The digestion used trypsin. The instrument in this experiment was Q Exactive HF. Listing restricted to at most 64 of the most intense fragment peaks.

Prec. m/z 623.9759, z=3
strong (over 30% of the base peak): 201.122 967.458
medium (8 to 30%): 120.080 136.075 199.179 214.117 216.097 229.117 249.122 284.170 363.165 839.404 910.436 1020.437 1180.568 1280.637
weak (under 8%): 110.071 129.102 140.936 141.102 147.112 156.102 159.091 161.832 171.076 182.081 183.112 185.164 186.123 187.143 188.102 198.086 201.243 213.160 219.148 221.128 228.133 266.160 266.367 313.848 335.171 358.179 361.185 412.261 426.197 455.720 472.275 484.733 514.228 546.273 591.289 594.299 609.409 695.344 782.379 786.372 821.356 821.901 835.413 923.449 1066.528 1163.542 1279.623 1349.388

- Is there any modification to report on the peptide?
  Nope.

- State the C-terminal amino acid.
  K, lysine.

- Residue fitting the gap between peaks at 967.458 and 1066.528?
  The difference is 99.070, which corresponds to valine (V), residue mass 99.068.

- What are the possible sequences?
  1) DINTFVNVGAGSTFYHK (almost certain)

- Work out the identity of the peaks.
  110.071 Imm-H, 120.080 Imm-F, 129.102 y1-H2O, 136.075 Imm-Y, 147.112 y1, 186.123 internal VN-CO, 188.102 internal NT-CO, 198.086 internal NT-H2O, 201.122 a2, 214.117 internal VN, 216.097 internal NT, 221.128 internal TF-CO, 228.133 internal IN, 229.117 b2, 249.122 internal TF, 266.160 y2-H2O, 284.170 y2, 361.185 internal FVN, 363.165 internal NTF, 426.197 b4-H2O, 455.720 y8^2+, 594.299 y4, 695.344 y5, 782.379 y6, 786.372 b7-H2O, 839.404 y7, 910.436 y8, 967.458 y9, 1066.528 y10, 1163.542 y11-NH3, 1180.568 y11, 1279.623 y12

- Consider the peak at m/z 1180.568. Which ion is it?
  That's y11 at m/z 1180.568, in other words the last 11 residues (NVGAGSTFYHK), charge 1+.

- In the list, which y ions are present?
  y1, y2, y4, y5, y6, y7, y8, y9, y10, y11 and y12.